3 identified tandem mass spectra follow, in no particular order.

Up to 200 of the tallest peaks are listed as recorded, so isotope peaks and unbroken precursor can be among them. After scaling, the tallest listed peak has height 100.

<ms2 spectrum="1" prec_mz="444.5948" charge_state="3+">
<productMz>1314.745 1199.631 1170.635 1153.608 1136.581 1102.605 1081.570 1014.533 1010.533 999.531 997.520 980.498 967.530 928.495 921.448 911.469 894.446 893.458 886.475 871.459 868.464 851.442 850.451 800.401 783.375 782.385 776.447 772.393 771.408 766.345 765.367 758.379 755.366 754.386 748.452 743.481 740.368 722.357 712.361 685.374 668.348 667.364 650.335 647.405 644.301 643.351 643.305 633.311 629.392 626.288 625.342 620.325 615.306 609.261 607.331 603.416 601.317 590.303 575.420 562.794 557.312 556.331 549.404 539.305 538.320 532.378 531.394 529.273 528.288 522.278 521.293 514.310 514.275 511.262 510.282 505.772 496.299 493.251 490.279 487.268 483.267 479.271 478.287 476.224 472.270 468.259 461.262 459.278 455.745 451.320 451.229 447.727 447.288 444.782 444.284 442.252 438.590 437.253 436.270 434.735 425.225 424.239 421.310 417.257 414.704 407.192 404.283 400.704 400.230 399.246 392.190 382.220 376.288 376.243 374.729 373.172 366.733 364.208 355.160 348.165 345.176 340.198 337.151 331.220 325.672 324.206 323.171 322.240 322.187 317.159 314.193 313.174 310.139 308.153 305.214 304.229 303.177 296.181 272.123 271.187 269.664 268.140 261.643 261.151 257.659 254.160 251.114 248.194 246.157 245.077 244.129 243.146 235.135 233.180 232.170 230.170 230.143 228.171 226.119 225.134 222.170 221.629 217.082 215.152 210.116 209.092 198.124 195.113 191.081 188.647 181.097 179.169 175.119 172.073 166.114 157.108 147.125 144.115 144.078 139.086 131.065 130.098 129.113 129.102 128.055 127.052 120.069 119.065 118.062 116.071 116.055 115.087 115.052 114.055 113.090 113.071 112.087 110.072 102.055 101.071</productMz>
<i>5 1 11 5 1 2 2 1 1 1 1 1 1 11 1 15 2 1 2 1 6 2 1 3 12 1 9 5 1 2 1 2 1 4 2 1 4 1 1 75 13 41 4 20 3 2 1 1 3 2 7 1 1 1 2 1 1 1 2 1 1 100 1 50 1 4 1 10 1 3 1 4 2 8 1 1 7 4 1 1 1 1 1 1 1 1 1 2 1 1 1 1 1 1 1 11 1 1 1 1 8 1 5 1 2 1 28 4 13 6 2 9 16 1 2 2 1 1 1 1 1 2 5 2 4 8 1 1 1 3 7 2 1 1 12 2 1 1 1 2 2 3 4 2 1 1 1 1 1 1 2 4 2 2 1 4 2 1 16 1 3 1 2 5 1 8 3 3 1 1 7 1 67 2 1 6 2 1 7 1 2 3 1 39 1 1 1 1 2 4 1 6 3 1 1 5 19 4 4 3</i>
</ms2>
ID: VK[TMTpro]DEPQRR
Certainty: 99%
PTMs: a TMTpro tag on K2 | Molecular formula: C50[13C]7H99N17[15N]2O17 | Monoisotopic mass: 1330.7642 Da
Annotated peaks: 101.071 = immonium Q | 102.055 = immonium E | 112.087 = immonium R-NH3 | 113.090 = immonium R-NH3 iso1 | 129.113 = immonium R | 157.108 = y1-H2O+ | 166.114 = y2++ | 175.119 = y1+ | 198.124 = int(PQ-CO) | 217.082 = int(DE-CO) | 221.629 = y3-NH3++ | 226.119 = int(PQ) | 230.143 = y3++ | 245.077 = int(DE) | 305.214 = intact tag | 314.193 = y2-NH3+ | 324.206 = b3++ | 331.220 = y2+ | 337.151 = int(EPQ-H2O) | 355.160 = int(EPQ) | 382.220 = int(PQR) | 392.190 = y6-NH3++ | 400.704 = y6++ | 437.253 = b5++ | 438.590 = precursor-H2O+++ | 442.252 = y3-NH3+ | 459.278 = y3+ | 511.262 = int(EPQR) | 532.378 = b2+ | 538.320 = y4-H2O+ | 539.305 = y4-NH3+ | 556.331 = y4+ | 629.392 = b3-H2O+ | 647.405 = b3+ | 667.364 = y5-H2O+ | 668.348 = y5-NH3+ | 685.374 = y5+ | 748.452 = a4+ | 776.447 = b4+ | 782.385 = y6-H2O+ | 783.375 = y6-NH3+ | 800.401 = y6+

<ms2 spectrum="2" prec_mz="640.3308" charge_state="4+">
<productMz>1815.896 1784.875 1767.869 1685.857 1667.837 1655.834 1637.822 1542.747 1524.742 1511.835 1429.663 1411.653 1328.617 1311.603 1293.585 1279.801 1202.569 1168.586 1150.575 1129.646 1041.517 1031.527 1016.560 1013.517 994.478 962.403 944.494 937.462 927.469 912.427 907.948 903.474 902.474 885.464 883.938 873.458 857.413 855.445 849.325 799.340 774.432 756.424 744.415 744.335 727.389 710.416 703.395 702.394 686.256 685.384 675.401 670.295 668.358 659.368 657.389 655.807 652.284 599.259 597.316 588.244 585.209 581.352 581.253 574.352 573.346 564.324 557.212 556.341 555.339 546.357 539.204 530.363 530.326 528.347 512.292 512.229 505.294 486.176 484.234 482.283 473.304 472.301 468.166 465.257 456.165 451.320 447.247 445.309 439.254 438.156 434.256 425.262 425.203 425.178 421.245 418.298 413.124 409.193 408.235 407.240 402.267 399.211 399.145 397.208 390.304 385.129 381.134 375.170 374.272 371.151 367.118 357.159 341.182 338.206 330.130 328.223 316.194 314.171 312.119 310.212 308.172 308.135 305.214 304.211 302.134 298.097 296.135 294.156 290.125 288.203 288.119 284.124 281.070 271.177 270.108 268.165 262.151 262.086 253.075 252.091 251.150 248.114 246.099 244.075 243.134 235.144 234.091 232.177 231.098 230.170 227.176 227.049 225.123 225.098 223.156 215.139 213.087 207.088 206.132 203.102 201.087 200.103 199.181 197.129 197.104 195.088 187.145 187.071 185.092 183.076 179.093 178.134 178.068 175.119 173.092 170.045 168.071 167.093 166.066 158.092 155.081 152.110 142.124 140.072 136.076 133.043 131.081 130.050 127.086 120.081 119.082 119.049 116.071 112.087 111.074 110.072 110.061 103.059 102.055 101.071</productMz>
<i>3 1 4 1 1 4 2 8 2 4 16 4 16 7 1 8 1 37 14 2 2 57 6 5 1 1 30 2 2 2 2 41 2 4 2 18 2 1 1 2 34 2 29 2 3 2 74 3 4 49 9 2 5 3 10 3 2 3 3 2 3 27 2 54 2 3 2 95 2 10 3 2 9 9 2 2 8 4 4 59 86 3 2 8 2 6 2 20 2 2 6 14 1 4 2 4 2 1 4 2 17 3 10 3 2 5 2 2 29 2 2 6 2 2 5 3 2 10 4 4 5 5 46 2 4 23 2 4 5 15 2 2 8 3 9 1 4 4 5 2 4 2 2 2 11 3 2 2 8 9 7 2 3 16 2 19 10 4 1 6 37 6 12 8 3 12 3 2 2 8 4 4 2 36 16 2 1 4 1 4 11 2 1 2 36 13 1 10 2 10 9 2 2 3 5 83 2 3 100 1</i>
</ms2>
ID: [TMTpro]-PATEAELLTC[Carbamidomethyl]HSAEYVGHLR
Certainty: 99%
PTMs: a TMTpro tag on the N-terminus and carbamidomethylation on C10 | Molecular formula: C105[13C]7H177N29[15N]2O35S | Monoisotopic mass: 2557.2920 Da | Protein match: Protein deacetylase HDAC6 (HDAC6, Q9UBN7) | Residues: 530-549
Annotated peaks: 102.055 = immonium E | 103.059 = immonium E iso1 | 110.072 = immonium H | 111.074 = immonium H iso1 | 112.087 = immonium R-NH3 | 133.043 = immonium C(cam) | 136.076 = immonium Y | 155.081 = int(AT-H2O) | 158.092 = y1-NH3+ | 167.093 = int(GH-CO) | 173.092 = int(AT) | 175.119 = y1+ | 183.076 = int(EA-H2O) | 187.145 = int(LT-CO) | 195.088 = int(GH) | 197.104 = int(HS-CO) | 197.129 = int(LT-H2O) | 199.181 = int(LL-CO) | 201.087 = int(EA) | 203.102 = int(TE-CO) | 207.088 = int(HS-H2O) | 213.087 = int(TE-H2O) | 215.139 = int(LT) | 223.156 = int(HL-CO) | 225.098 = int(HS) | 225.123 = int(EL-H2O) | 227.176 = int(LL) | 231.098 = int(TE) | 234.091 = int(TC[Carbamidomethyl]-CO) | 243.134 = int(EL) | 244.075 = int(TC[Carbamidomethyl]-H2O) | 251.150 = int(HL) | 262.086 = int(TC[Carbamidomethyl]) | 270.108 = int(SAE-H2O) | 271.177 = y2-NH3+ | 284.124 = int(ATE-H2O) | 288.119 = int(SAE) | 288.203 = y2+ | 294.156 = int(VGH) | 296.135 = int(HSA) | 298.097 = int(C[Carbamidomethyl]H) | 302.134 = int(ATE) | 305.214 = intact tag | 308.172 = int(GHL) | 310.212 = int(LLT-H2O) | 312.119 = int(EAE-H2O) | 314.171 = int(AEL) | 328.223 = int(LLT) | 330.130 = int(EAE) | 357.159 = int(LTC[Carbamidomethyl]-H2O) | 367.118 = int(C[Carbamidomethyl]HS-H2O) | 374.272 = a1+ | 375.170 = int(LTC[Carbamidomethyl]) | 381.134 = int(TC[Carbamidomethyl]H-H2O) | 385.129 = int(C[Carbamidomethyl]HS) | 399.145 = int(TC[Carbamidomethyl]H) | 402.267 = b1+ | 407.240 = int(VGHL) | 408.235 = y3-NH3+ | 425.178 = int(HSAE) | 425.262 = y3+ | 445.309 = a2+ | 456.165 = int(C[Carbamidomethyl]HSA) | 465.257 = y4-NH3+ | 473.304 = b2+ | 482.283 = y4+ | 486.176 = int(TC[Carbamidomethyl]HS) | 512.229 = int(LTC[Carbamidomethyl]H) | 546.357 = a3+ | 556.341 = b3-H2O+ | 564.324 = y5-NH3+ | 574.352 = b3+ | 581.352 = y5+ | 655.807 = y11-H2O++ | 675.401 = a4+ | 685.384 = b4-H2O+ | 703.395 = b4+ | 727.389 = y6-NH3+ | 744.415 = y6+ | 756.424 = b5-H2O+ | 774.432 = b5+ | 855.445 = y7-H2O+ | 873.458 = y7+ | 883.938 = y15-H2O++ | 885.464 = b6-H2O+ | 903.474 = b6+ | 907.948 = b14++ | 927.469 = y8-NH3+ | 944.494 = y8+ | 1013.517 = y9-H2O+ | 1016.560 = b7+ | 1031.527 = y9+ | 1129.646 = b8+ | 1150.575 = y10-H2O+ | 1168.586 = y10+ | 1328.617 = y11+ | 1411.653 = y12-H2O+ | 1429.663 = y12+ | 1524.742 = y13-H2O+ | 1542.747 = y13+ | 1637.822 = y14-H2O+ | 1655.834 = y14+ | 1667.837 = b13-H2O+ | 1685.857 = b13+ | 1784.875 = y15+

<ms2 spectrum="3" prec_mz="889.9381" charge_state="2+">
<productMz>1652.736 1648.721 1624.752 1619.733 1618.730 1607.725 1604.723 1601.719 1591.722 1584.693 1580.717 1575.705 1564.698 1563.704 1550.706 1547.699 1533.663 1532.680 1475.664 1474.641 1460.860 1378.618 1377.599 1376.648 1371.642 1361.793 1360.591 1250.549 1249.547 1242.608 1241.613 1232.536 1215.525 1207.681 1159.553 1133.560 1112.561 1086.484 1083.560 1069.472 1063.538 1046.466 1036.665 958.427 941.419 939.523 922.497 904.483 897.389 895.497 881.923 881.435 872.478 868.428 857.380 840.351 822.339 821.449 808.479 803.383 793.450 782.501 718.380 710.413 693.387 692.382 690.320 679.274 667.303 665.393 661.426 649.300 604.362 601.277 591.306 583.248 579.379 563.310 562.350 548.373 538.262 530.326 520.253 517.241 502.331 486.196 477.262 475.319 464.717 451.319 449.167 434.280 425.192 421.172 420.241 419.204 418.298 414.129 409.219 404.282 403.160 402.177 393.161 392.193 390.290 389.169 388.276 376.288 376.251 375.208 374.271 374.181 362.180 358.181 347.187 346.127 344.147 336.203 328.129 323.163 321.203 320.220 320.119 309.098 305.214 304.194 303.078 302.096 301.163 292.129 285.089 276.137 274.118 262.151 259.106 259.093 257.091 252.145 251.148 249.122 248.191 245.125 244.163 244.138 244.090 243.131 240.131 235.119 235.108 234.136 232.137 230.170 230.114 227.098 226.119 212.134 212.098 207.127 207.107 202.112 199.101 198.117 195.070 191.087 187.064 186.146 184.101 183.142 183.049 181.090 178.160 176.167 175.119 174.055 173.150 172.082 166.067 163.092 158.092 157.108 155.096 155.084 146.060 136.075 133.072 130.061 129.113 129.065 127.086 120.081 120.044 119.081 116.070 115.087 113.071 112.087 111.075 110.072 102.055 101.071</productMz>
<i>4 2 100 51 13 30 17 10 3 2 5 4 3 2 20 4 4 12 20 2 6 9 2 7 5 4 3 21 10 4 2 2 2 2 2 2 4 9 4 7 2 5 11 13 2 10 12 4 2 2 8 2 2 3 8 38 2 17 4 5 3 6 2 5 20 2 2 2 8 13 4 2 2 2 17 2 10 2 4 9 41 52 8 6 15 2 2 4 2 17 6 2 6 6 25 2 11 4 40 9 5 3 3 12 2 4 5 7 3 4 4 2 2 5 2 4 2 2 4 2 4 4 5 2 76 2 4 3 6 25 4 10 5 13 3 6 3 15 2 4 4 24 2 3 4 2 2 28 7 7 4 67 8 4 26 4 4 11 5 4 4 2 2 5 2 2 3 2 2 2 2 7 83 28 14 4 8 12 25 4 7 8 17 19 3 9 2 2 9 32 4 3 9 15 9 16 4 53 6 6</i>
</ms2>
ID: [TMTpro]-PQYQTW[Trp->Kynurenin]EEFSR
Certainty: 90%
PTMs: a TMTpro tag on the N-terminus and oxidation to kynurenine on W6 | Molecular formula: C74[13C]7H116N18[15N]2O25 | Monoisotopic mass: 1777.8596 Da | Protein match: Signal recognition particle 9 kDa protein (SRP9, P49458) | Residues: 2-12
Annotated peaks: 101.071 = immonium Q | 102.055 = immonium E | 112.087 = immonium R-NH3 | 120.081 = immonium F | 129.113 = immonium R | 136.075 = immonium Y | 157.108 = y1-H2O+ | 158.092 = y1-NH3+ | 175.119 = y1+ | 244.138 = y2-H2O+ | 245.125 = y2-NH3+ | 262.151 = y2+ | 305.214 = intact tag | 374.271 = a1+ | 392.193 = y3-NH3+ | 403.160 = int(TW[Trp->Kynurenin]E-H2O) | 409.219 = y3+ | 421.172 = int(TW[Trp->Kynurenin]E) | 449.167 = int(W[Trp->Kynurenin]EE) | 502.331 = a2+ | 520.253 = y4-H2O+ | 530.326 = b2+ | 538.262 = y4+ | 583.248 = int(YQTW[Trp->Kynurenin]) | 649.300 = y5-H2O+ | 665.393 = a3+ | 667.303 = y5+ | 693.387 = b3+ | 793.450 = a4+ | 821.449 = b4+ | 840.351 = y6-NH3+ | 857.380 = y6+ | 904.483 = b5-H2O+ | 922.497 = b5+ | 958.427 = y7+ | 1086.484 = y8+ | 1112.561 = b6+ | 1241.613 = b7+ | 1249.547 = y9+ | 1360.591 = y10-NH3+ | 1377.599 = y10+

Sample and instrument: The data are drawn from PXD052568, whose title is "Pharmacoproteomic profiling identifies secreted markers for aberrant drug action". Material from Homo sapiens was analysed. The study profiled the effects of 46 drugs and 8 tool compounds with different levels of liver-injury concern on the secretome of HepaRG hepatocyte-like cells, using TMT-based proteomics. Intracellular thermal proteome profiling was used to link dysregulated mechanisms to extracellular markers. Secretome or cell samples prepared by SP3 with trypsin/LysC digestion, TMT or TMTpro labelling, and high-pH reversed-phase fractionation. Nano-LC C18 (50 cm) separation, data-dependent HCD on Q Exactive or Orbitrap Fusion Lumos. For digestion, trypsin was used.